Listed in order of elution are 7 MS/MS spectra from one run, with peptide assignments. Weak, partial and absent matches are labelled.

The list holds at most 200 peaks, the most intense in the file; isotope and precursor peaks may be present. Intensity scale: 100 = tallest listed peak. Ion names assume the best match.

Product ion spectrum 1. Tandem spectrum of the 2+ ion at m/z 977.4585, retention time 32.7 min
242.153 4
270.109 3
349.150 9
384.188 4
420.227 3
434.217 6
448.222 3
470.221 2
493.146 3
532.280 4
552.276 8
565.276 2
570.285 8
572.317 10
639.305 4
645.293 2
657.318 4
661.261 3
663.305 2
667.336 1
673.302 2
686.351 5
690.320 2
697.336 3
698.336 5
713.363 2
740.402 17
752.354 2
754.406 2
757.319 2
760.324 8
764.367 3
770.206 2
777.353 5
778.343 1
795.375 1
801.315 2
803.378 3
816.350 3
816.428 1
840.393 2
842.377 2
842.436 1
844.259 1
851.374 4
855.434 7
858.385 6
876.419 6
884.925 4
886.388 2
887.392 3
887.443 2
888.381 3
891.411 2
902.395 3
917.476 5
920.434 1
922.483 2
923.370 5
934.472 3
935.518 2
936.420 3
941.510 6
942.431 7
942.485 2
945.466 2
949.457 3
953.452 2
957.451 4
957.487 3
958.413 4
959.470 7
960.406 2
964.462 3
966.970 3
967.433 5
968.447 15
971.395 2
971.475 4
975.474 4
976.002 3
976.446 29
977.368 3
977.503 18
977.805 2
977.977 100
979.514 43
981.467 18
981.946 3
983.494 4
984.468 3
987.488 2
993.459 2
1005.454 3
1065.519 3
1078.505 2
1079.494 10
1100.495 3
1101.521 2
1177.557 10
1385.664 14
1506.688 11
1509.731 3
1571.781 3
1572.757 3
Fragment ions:
mz,ion
434.217,y4+
764.367,y8+
949.457,y10+ +AN
1078.505,y11+ +E
1177.557,y12+ +V
1506.688,y15+ +SNQ
803.378,y16++ +V
884.925,y17++ +Y
920.434,y18++ +A
349.150,b3+ +NAY
448.222,b4+ +V
777.353,b7+ +SNQ
876.419,b8+ +V
1005.454,b9+ +E
760.324,b7-NH3+
968.447,p-H2O++
Best hit: NAYVSNQVEANSGSVGMAR, probability 0.99

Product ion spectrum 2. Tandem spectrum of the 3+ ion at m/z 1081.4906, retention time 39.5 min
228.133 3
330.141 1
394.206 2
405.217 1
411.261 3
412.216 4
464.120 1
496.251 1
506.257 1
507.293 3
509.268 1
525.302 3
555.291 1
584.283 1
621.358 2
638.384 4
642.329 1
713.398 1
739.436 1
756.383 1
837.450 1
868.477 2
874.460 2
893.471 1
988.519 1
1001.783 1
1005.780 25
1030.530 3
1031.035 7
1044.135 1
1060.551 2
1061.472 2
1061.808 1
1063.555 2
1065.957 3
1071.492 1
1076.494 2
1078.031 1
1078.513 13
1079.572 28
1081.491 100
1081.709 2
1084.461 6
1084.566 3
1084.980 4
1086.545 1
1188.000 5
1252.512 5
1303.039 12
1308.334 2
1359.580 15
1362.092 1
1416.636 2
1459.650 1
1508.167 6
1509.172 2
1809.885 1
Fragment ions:
mz,ion
506.257,y4+
1065.957,y18++
1188.000,y20++ +DE
1252.512,y21++ +E
1303.039,y22++ +T
1359.580,y23++ +L
1459.650,y25++ +SI
1508.167,y26++ +P
1005.780,y26+++
228.133,b2+ +LN
412.216,b4+ +PS
525.302,b5+ +I
638.384,b6+ +L
739.436,b7+ +T
868.477,b8+ +E
394.206,b4-H2O+
507.293,b5-H2O+
621.358,b6-NH3+
1081.491,p+++
411.261,int PSIL
Best hit: LNPSILTEDENTEQVQTDGQEHEETETR, probability 0.90

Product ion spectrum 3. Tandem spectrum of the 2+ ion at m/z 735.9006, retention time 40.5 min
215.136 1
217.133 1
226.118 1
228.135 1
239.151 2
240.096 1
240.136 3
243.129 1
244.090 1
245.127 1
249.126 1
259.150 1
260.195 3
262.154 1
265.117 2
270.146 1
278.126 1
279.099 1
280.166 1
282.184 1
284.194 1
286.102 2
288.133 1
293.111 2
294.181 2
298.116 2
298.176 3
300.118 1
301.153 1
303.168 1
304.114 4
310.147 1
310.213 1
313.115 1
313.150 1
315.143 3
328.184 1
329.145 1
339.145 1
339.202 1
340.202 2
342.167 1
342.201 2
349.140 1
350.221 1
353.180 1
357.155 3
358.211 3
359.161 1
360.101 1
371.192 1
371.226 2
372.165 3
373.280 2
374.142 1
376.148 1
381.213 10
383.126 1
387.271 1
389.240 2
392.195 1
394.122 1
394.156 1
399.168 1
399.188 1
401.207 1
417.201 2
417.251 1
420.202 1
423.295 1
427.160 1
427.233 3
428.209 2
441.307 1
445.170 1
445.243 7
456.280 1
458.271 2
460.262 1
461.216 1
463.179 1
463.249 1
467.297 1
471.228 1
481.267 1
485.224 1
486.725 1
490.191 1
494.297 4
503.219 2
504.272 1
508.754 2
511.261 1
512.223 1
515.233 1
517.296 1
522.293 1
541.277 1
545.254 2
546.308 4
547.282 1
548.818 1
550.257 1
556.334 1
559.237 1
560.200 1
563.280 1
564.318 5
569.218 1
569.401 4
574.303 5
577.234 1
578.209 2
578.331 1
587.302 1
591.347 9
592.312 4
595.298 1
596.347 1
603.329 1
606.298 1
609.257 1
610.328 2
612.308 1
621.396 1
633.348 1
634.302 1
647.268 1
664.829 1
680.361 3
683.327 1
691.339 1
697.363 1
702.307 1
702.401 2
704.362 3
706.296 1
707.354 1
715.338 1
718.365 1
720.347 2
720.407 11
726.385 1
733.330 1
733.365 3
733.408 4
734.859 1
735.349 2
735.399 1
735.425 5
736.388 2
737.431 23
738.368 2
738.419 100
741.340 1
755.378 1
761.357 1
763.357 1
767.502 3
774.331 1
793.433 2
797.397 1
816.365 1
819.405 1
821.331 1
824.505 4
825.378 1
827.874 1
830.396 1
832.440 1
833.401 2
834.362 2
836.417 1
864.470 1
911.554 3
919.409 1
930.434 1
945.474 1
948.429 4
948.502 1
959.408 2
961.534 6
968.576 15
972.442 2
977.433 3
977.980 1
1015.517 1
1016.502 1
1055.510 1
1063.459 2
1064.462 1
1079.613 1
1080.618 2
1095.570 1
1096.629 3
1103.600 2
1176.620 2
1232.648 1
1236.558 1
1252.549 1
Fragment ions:
mz,ion
260.195,y2+ +IK
373.280,y3+ +L
569.401,y5+ +PV
767.502,y7+ +PT
911.554,y9+ +SG
456.280,y9++
968.576,y10+ +G
1096.629,y11+ +Q
548.818,y11++
503.219,b4+
1079.613,y11-NH3+
633.348,y12-NH3++
357.155,b3-H2O+
Best hit: STWQGSGPTPVLIK, probability 0.90

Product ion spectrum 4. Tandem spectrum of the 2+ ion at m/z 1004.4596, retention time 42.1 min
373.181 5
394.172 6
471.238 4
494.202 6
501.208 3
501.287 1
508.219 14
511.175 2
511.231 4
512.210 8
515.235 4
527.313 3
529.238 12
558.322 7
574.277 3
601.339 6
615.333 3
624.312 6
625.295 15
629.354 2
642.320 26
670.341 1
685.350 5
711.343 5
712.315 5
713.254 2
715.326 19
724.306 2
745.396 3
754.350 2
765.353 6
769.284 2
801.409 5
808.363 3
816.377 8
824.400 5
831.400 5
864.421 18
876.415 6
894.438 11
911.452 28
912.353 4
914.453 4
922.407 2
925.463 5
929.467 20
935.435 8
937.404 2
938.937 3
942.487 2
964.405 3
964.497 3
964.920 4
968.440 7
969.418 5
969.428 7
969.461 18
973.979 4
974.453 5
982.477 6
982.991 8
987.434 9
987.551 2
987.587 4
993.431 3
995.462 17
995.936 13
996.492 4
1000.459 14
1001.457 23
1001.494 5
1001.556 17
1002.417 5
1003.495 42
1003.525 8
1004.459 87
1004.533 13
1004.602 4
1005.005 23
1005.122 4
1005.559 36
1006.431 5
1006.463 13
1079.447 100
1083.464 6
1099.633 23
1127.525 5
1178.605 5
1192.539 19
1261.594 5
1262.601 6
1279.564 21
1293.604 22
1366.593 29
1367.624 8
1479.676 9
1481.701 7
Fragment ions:
mz,ion
394.172,y3+ +C(cam)SK
508.219,y4+ +N
1079.447,y9+
1192.539,y10+ +L
1279.564,y11+ +S
1366.593,y12+ +S
1479.676,y13+ +I
529.238,b5+
642.320,b6+ +I
816.377,b8+ +SS
929.467,b9+ +L
511.231,b5-H2O+
512.210,b5-NH3+
624.312,b6-H2O+
625.295,b6-NH3+
711.343,b7-H2O+
712.315,b7-NH3+
911.452,b9-H2O+
995.462,p-H2O++
995.936,p-NH3++
1004.459,p++
Best hit: ATNNQISSLPEDMVNC(cam)SK, probability 0.90

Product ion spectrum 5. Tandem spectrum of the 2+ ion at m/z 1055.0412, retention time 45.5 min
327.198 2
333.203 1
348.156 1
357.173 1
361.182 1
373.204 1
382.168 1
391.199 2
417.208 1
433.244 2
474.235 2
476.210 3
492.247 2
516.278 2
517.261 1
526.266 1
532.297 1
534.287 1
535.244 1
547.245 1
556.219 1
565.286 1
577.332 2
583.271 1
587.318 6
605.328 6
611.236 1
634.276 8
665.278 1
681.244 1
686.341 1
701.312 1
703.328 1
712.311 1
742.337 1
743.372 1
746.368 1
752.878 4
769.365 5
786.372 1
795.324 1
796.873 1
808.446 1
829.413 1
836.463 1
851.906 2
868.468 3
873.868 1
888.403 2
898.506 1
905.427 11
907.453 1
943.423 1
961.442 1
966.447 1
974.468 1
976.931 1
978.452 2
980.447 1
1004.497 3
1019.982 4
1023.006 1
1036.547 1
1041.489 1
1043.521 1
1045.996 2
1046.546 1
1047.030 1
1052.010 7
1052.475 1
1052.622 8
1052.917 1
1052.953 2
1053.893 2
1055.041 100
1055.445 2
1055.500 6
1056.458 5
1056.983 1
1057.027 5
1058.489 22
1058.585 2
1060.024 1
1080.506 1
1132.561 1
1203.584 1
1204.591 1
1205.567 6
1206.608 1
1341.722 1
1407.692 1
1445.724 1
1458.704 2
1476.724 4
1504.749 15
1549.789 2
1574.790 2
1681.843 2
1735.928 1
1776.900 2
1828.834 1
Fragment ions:
mz,ion
535.244,y4+
769.365,y6+ +PH
1407.692,y13+
1504.749,y14+ +P
752.878,y14++
433.244,b4+
534.287,b5+ +T
605.328,b6+ +A
898.506,b9+ +PPV
1776.900,b18+
516.278,b5-H2O+
587.318,b6-H2O+
577.332,a6+
1046.546,p-NH3++
1055.041,p++
Best hit: VGYLTAPPVGNSLAPHSDWK, probability 0.90

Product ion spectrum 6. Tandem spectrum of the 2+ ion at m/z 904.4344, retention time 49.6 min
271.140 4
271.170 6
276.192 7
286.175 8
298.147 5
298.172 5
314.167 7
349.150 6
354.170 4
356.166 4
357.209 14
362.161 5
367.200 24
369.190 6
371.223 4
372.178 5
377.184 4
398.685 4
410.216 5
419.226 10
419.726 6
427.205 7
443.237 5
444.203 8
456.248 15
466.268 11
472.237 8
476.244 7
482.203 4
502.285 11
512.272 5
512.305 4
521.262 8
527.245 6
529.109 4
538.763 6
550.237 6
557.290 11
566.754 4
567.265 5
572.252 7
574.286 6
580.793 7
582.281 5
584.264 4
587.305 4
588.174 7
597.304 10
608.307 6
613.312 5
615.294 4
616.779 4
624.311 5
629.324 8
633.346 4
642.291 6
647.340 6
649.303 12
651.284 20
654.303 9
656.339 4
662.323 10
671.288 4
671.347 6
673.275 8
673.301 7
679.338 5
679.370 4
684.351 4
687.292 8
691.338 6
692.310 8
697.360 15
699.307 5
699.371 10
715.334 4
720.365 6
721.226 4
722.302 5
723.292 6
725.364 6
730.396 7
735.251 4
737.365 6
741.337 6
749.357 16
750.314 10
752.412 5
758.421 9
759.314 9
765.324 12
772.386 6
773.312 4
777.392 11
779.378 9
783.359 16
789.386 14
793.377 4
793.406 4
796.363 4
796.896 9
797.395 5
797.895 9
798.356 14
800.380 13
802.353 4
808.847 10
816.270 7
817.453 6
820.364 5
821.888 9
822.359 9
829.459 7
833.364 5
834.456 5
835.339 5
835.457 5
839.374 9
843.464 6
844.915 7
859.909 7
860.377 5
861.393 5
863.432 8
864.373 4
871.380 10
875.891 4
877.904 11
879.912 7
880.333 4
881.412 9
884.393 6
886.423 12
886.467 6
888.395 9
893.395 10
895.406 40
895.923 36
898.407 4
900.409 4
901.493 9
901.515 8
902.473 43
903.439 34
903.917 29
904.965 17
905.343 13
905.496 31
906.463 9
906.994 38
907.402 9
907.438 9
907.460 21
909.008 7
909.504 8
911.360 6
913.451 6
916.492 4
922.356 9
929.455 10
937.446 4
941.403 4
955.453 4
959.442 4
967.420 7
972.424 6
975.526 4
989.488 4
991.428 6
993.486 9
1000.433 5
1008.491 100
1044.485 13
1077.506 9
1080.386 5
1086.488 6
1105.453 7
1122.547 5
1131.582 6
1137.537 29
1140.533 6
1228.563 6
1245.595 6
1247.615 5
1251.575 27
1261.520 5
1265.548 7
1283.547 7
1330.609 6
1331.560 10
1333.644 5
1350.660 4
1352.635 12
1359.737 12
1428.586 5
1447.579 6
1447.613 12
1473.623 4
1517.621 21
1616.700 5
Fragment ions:
mz,ion
550.237,y4+
651.284,y5+ +T
798.356,y6+ +F
1008.491,y8+ +PL
1137.537,y9+ +E
1251.575,y10+ +N
1352.635,y11+ +T
456.248,b4+
557.290,b5+ +T
671.347,b6+ +N
800.380,b7+ +E
839.374,y14-NH3++
654.303,b6-NH3+
783.359,b7-NH3+
993.486,b9-NH3+
1616.700,b14-NH3+
772.386,a7+
895.923,p-NH3++
Best hit: IDLNTNEPLFTNC(cam)TR, probability 0.90

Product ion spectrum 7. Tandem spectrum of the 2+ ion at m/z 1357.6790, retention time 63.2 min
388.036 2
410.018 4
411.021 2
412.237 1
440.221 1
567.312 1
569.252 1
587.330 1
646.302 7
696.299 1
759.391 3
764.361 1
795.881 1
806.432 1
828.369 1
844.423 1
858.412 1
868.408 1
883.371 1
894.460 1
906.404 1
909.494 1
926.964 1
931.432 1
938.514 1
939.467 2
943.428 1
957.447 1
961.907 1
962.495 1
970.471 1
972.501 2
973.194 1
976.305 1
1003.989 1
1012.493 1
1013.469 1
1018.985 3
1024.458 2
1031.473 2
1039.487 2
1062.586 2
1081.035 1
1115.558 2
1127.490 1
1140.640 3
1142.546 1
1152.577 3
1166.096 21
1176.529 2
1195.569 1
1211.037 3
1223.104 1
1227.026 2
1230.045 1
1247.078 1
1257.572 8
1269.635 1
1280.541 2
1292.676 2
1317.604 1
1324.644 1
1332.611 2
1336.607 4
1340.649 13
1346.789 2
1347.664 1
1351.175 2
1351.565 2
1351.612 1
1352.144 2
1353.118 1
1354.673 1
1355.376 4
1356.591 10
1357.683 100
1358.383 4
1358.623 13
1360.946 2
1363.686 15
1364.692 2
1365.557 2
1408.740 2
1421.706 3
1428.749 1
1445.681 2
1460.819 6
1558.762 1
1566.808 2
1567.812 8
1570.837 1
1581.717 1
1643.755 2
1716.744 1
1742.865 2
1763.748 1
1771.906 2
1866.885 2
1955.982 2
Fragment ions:
mz,ion
646.302,y6+
759.391,y7+ +I
972.501,y9+ +NV
844.423,b9+
1742.865,b17+
1955.982,b19+ +NV
926.964,y17-H2O++
962.495,y18-H2O++
567.312,b6-H2O+
1357.683,p++
Best hit: VTVGEVGMANEDITQVVNVIPSDAEK, probability 0.60 / something unlisted, probability 0.40

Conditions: Source organism: Arabidopsis thaliana. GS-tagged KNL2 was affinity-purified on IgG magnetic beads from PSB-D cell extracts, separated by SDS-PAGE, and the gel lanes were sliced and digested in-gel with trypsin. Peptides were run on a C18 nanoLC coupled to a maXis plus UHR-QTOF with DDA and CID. Experimental condition: extract: IgG bead affinity purification, in-gel tryptic digest. Peptides were generated by digestion with trypsin. MS instrument: maXis.